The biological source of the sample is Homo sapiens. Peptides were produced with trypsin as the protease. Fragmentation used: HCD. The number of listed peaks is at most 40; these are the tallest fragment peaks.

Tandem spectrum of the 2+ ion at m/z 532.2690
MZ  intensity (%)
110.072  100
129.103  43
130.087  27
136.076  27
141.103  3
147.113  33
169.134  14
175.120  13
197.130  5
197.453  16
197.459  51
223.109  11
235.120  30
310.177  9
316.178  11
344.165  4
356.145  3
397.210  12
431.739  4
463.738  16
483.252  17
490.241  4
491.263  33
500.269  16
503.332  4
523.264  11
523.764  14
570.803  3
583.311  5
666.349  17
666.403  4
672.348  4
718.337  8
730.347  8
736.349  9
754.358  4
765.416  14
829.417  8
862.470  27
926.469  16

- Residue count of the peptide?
  The peptide is 9 residues long.

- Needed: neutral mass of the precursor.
  1062.523 Da, obtained as 2 × (m/z − 1.00728).

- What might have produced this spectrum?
  HPVM(ox)SVSYK
Conf.: 99%

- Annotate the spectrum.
  110.072 = imm(H) | 129.103 = y1-H2O | 130.087 = y1-NH3 | 136.076 = imm(Y) | 147.113 = y1 | 169.134 = int(PV-CO) | 197.130 = int(PV) | 235.120 = b2 | 310.177 = y2 | 316.178 = b3-H2O | 344.165 = int(PVM(ox)) | 397.210 = y3 | 431.739 = y8-CH4SO^2+ | 463.738 = y8^2+ | 500.269 = precursor-CH4SO^2+ | 523.264 = precursor-H2O^2+ | 523.764 = precursor-H2O^2+ M+1 | 583.311 = y5 | 666.349 = y6-CH4SO | 730.347 = y6 | 736.349 = b7-H2O | 754.358 = b7 | 765.416 = y7-CH4SO | 829.417 = y7 | 862.470 = y8-CH4SO | 926.469 = y8

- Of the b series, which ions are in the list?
  b2 and b7.

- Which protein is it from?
  Proton-activated chloride channel (PACC1, Q9H813), residues 98 to 106.

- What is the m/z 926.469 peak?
  Peak at m/z 926.469, assigned y8: the last 8 residues (PVMSVSYK), charge 1+.